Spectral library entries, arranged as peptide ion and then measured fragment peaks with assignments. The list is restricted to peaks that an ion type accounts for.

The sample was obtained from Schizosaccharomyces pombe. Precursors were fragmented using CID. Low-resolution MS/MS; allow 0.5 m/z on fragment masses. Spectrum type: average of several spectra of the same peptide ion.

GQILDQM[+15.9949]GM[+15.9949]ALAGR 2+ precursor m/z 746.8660
    232.10: 229 <y2>
    299.20: 203 <b3>
    303.20: 555 <y3>
    412.20: 92 <b4>
    416.30: 323 <y4>
    487.40: 378 <y5>
    527.30: 110 <b5>
    541.50: 86 <y10(2+)>
    597.80: 286 <y11(2+)>
    634.40: 94 <y6>
    654.40: 539 <y12(2+)>
    691.40: 485 <y7>
    692.40: 167 <y7+i>
    737.70: 481 <precursor-H2O(2+)>
    774.40: 81 <a7>
    802.50: 154 <b7>
    838.40: 407 <y8>
    839.40: 97 <y8+i>
    966.40: 518 <y9>
    967.50: 132 <y9+i>
    988.50: 96 <b9-H2O>
    1006.40: 164 <b9>
    1059.50: 106 <b10-H2O>
    1077.40: 176 <b10>
    1081.50: 1000 <y10>
    1082.50: 333 <y10+i>
    1172.60: 173 <b11-H2O>
    1173.70: 119 <b11-H2O+i>
    1194.50: 611 <y11>
    1195.50: 158 <y11+i>
    1243.60: 216 <b12-H2O>
    1261.50: 500 <b12>
    1262.50: 265 <b12+i>
    1318.60: 90 <b13>
Posterior probability: 0.99

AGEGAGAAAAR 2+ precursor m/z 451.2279
    175.20: 101 <y1>
    246.20: 101 <y2>
    258.20: 58 <b3>
    315.20: 38 <b4>
    317.20: 196 <y3>
    358.20: 30 <a5>
    368.20: 313 <b5-H2O>
    369.20: 31 <b5-H2O+i>
    386.20: 217 <b5>
    388.30: 348 <y4>
    389.30: 31 <y4+i>
    416.20: 125 <y10(2+)>
    425.20: 98 <b6-H2O>
    426.20: 14 <b6-H2O+i>
    442.10: 661 <precursor-H2O(2+)>
    459.30: 85 <y5>
    460.40: 15 <y5+i>
    496.30: 182 <b7-H2O>
    497.30: 23 <b7-H2O+i>
    514.30: 73 <b7>
    516.30: 1000 <y6>
    517.30: 129 <y6+i>
    567.30: 101 <b8-H2O>
    585.30: 70 <b8>
    587.30: 147 <y7>
    638.30: 56 <b9-H2O>
    644.30: 360 <y8>
    645.40: 57 <y8+i>
    656.30: 63 <b9>
    657.30: 16 <b9+i>
    709.40: 27 <b10-H2O>
    727.40: 49 <b10>
Posterior probability: 0.99

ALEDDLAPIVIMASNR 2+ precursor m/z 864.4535
    376.00: 30 <y3>
    447.20: 39 <y4>
    526.10: 40 <b5-H2O>
    578.40: 147 <y5>
    639.30: 34 <b6-H2O>
    657.30: 111 <b6>
    691.30: 134 <y6>
    710.40: 89 <b7-H2O>
    728.20: 299 <b7>
    790.40: 46 <y7>
    1000.50: 1000 <y9>
    1001.60: 96 <y9+i>
    1037.40: 94 <b10>
    1071.50: 424 <y10>
    1072.70: 25 <y10+i>
    1150.40: 76 <b11>
    1151.40: 25 <b11+i>
    1184.50: 70 <y11>
Posterior probability: 0.99